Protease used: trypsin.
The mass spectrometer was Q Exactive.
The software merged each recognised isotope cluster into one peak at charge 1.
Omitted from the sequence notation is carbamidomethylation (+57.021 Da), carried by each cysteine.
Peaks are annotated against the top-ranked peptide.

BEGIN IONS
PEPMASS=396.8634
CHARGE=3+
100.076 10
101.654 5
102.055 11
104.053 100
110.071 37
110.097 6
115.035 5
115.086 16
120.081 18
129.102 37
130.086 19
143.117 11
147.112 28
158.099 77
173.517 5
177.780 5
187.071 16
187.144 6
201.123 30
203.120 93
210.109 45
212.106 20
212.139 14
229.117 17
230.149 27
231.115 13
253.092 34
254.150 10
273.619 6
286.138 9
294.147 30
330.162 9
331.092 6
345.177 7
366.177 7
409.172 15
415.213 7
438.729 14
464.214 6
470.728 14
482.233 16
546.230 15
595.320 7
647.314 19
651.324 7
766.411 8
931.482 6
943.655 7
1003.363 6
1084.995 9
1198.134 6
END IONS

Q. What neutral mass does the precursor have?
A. The expression (m/z − 1.00728) × 3 evaluates to 1187.568 Da.

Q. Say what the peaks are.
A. y1+ +K at 147.112 | y2+ +M[Oxidation] at 294.147 | y3+ +D at 409.172 | y4+ +H at 546.230 | y4++ at 273.619 | y5++ +L at 330.162 | y7++ +GL at 415.213 | b2+ +MV at 231.115 | y1-H2O+ at 129.102 | y1-NH3+ at 130.086 | y2-CH4SO+ at 230.149 | y3-CH4SO+ at 345.177 | y4-CH4SO+ at 482.233 | y5-CH4SO+ at 595.320 | y8-H2O++ at 470.728 | a2+ at 203.120 | internal EG at 187.071 | internal VE-CO at 201.123 | internal VE at 229.117 | internal HD at 253.092 | internal VEG at 286.138 | internal LHD at 366.177 | Imm-E at 102.055 | Imm-M at 104.053 | Imm-H at 110.071

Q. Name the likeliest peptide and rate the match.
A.
#1 MVEGLLHDM[Oxidation]K (prob. 0.99)

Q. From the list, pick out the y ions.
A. y1, y2, y3, y4, y5 and y7.